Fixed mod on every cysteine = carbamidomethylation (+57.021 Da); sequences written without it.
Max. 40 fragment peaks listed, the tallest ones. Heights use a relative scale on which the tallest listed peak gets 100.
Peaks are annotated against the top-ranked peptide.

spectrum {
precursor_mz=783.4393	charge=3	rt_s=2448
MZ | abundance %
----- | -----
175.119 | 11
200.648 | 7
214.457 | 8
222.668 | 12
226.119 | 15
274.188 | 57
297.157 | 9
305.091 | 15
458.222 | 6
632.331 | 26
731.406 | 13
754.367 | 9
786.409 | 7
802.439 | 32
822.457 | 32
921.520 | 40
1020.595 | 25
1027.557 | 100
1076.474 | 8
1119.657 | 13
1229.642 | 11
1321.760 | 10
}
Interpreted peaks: y1 175.119, y2 274.188, y6 632.331, y7 731.406, y8 802.439, y10 1027.557, y12 1229.642, b9 822.457, b10 921.520, b11 1020.595, b12 1119.657, b14 1321.760, internal PQ 226.119, internal PQA 297.157
Sequence: ARPGQLAGAVVVTTPQAVATADVR, 90%
PTMs: none | From protein: Cytosolic Fe-S cluster assembly factor CFD1 (SMACR_03158, A0A8S8ZU34) | Position in protein: 151-174 | Neutral mass: 2347.296 Da

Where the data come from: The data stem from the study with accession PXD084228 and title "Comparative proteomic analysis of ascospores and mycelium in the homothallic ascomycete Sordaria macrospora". This sample is of Sordaria macrospora origin. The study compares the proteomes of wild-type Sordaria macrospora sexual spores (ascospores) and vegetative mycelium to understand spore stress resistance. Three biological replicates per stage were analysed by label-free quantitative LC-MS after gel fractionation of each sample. Sample conditions: genotype: wild type; medium: SWG medium. The enzyme used for digestion was trypsin. Mass spectrometer: Q Exactive HF. Fragmentation method: HCD.